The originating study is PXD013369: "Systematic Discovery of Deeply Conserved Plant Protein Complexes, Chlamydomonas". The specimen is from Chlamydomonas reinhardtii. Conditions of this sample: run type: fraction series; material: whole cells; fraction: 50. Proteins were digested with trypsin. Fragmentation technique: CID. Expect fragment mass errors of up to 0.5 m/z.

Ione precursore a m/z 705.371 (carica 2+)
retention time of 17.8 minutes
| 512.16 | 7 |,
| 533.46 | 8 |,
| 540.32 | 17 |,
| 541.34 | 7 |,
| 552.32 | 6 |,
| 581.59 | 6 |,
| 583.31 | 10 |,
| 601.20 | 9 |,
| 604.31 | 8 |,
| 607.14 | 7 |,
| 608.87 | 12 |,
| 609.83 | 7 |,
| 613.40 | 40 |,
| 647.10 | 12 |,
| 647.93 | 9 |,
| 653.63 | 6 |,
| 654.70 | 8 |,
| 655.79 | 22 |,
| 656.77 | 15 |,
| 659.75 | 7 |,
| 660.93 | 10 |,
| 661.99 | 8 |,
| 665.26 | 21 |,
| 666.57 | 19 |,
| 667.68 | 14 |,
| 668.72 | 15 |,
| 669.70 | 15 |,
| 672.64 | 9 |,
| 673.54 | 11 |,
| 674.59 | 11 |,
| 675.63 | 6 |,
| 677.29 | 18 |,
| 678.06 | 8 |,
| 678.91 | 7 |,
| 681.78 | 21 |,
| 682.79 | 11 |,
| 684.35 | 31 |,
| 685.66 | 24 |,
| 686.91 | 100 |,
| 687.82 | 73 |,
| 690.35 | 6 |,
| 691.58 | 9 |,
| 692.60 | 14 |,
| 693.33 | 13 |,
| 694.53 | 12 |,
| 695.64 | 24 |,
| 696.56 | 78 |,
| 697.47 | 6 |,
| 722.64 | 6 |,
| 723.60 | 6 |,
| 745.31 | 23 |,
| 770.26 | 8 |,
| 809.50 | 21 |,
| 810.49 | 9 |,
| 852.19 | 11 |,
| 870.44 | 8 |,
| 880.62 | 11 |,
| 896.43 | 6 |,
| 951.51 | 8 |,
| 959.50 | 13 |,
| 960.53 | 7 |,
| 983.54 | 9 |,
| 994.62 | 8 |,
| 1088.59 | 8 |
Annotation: y_6 at 540.32, y_9 at 809.50, y_10 at 880.62, y_11 at 951.51, b_8 at 601.20, b_11 at 870.44, y_8-H2O at 690.35, b_7-H2O at 512.16, b_8-H2O at 583.31, b_9-H2O at 684.35, prec-H2O++ at 696.56, y_6 iso1 at 541.34, y_9 iso1 at 810.49
Call: SAAASAAATPAPGAAPK
Reliability: 0.90
Intensity explained: 23%
Bond coverage: 4 of 16
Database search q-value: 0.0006
Species: Chlamydomonas reinhardtii
Order not fixed by the main ion series: S1-A6, T9-A11, P12-K17